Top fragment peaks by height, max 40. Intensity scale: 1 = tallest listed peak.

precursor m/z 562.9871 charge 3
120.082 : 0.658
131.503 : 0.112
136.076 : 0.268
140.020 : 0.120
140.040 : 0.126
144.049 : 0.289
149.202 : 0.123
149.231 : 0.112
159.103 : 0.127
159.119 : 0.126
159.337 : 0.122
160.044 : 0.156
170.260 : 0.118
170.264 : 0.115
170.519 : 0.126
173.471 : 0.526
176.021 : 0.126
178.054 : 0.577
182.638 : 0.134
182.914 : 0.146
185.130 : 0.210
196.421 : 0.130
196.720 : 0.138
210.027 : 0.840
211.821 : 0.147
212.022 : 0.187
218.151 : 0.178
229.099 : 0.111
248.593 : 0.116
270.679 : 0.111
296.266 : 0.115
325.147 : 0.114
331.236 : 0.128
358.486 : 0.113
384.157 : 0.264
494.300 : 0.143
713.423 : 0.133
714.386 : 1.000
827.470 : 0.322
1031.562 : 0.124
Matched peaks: 218.15 is y2 +AK, 331.24 is y3 +L, 494.30 is y4 +Y, 714.39 is y6 +GY, 827.47 is y7 +L, 1031.56 is y9 +GF, 185.13 is b2 +IA, 713.42 is b8, 384.16 is internal GYY, 120.08 is Imm-F, 136.08 is Imm-Y
Interpretation: IAVTGLTGFLGYYLAK
Est. probability: 0.99
PTMs: none | Chemical formula: C82H127N17O21 | Calculated mass: 1685.9392 Da | Share of listed intensity explained: 39% | Bonds covered: 8 of 15 | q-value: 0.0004 | Organism: Kuenenia stuttgartiensis | Neutral mass: 1685.939 Da | Residues the ladder does not order: I1-A2, V3-T7, G11-Y12, A15-K16

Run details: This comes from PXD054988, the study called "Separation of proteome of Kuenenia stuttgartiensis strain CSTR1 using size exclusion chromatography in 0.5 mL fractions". Sample organism: Candidatus Kuenenia stuttgartensis. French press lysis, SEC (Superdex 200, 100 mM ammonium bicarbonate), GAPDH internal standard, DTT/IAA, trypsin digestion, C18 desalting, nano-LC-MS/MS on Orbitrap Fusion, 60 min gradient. Recorded for this sample: run type: fraction series; strain: CSTR1; material: cell extract; extract: size exclusion fraction F18 (0.5 mL); fraction: F18. Digestion was done with trypsin. Tandem mass spectra were obtained on Orbitrap Fusion by means of HCD fragmentation.